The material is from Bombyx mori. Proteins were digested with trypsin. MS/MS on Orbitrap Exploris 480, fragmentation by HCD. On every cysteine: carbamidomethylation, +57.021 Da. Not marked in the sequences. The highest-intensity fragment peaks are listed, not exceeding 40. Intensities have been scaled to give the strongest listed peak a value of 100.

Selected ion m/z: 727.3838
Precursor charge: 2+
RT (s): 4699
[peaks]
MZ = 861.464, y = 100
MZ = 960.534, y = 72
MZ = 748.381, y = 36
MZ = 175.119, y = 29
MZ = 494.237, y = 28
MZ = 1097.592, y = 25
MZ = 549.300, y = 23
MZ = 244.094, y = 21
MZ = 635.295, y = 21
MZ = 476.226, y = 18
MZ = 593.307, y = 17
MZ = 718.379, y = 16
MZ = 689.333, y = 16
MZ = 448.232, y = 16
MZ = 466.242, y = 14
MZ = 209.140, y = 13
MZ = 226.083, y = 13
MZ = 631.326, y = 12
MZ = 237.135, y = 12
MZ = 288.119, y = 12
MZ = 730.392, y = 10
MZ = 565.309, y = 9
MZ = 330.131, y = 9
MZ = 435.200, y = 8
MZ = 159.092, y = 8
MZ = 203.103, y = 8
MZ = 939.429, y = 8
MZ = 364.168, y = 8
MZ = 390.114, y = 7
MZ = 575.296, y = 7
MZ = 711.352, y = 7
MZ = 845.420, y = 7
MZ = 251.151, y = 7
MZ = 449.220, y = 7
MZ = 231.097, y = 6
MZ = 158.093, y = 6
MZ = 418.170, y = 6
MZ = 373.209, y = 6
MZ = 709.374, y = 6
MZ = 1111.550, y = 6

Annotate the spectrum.
m/z 861.464: y8
m/z 960.534: y9
m/z 748.381: y7
m/z 175.119: y1
m/z 494.237: b4
m/z 1097.592: y10
m/z 549.300: y10^2+
m/z 244.094: b2
m/z 635.295: y6
m/z 476.226: b4-18
m/z 593.307: b5
m/z 718.379: precursor-18^2+
m/z 466.242: a4
m/z 209.140: internal HV-28
m/z 226.083: b2-18
m/z 631.326: b12-18^2+
m/z 237.135: internal HV
m/z 565.309: a5
m/z 575.296: b5-18
m/z 251.151: internal LH
m/z 158.093: y1-17

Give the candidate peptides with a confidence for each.
ENLHVLLNAMGSR [99%]

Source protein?
Glucose-methanol-choline oxidoreductase N-terminal domain-containing protein (A0A8R2M2G7), residues 271 to 283.

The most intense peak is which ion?
The annotation at m/z 861.464 is y8, which stands for the last 8 residues (LLNAMGSR), charge 1+.